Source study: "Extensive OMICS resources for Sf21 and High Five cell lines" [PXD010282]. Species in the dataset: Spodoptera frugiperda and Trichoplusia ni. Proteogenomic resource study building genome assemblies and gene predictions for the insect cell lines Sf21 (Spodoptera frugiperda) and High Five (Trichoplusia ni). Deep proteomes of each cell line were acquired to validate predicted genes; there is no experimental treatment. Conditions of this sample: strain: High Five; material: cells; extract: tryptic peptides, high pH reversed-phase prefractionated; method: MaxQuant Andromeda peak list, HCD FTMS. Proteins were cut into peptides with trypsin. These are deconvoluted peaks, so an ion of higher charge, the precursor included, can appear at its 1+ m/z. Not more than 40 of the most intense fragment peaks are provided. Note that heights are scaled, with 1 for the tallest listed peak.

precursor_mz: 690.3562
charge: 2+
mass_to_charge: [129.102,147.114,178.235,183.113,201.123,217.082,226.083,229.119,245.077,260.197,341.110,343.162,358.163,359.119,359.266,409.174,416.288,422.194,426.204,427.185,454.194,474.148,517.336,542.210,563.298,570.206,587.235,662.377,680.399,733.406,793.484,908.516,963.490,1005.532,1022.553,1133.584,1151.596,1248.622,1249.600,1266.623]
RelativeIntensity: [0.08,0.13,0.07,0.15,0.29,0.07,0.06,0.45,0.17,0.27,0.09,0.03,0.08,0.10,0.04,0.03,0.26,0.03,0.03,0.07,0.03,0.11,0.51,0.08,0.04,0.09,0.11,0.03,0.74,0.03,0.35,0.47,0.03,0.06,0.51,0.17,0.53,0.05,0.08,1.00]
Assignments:
1266.62  y11
680.40  y6
1151.60  y10
1022.55  y9
517.34  y5
908.52  y8
229.12  b2
793.48  y7
201.12  a2
260.20  y2
416.29  y4
1133.58  y10-H2O
245.08  internal DE
147.11  y1
474.15  internal DEND
587.24  b5
359.12  internal DEN
570.21  b5-NH3
341.11  internal DEN-H2O
358.16  b3
1249.60  y11-NH3
129.10  y1-H2O
217.08  internal DE-CO
1005.53  y9-NH3
1248.62  y11-H2O
359.27  y3
454.19  b4-H2O
343.16  internal NDL
Hits: {"IDENDLYTGVLK": "confident"}
Error: -0.1 ppm
Backbone bonds with an ion: 11 of 11
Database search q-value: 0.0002